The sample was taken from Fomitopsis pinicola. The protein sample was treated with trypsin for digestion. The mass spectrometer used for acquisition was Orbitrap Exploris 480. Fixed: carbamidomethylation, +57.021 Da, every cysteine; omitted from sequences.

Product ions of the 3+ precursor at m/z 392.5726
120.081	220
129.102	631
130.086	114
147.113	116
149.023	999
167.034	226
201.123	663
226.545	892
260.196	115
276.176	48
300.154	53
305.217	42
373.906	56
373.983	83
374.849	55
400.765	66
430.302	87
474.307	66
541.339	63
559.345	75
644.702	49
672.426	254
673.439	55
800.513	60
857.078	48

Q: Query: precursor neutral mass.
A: It comes to 1174.696 Da, via (m/z − 1.00728) × 3.

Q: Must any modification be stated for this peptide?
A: No, nothing to report.

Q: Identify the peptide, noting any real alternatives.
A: DLFKLEGLLK [very strong]

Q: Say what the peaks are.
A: a2 201.123, y1-H2O 129.102, y6 672.426, imm F 120.081, y1 147.113, y2 260.196, y1-NH3 130.086, y4 430.302, y5 559.345, y7++ 400.765, y5-H2O 541.339, internal LEG 300.154

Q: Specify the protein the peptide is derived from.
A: Alpha-1,4 glucan phosphorylase (DAEQUDRAFT_717076, A0A165M194, Daedalea quercina), residues 545 to 554 (shared; other genes: 1).

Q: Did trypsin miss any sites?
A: 1, located after K4.

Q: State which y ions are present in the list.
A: y1, y2, y4, y5, y6 and y7.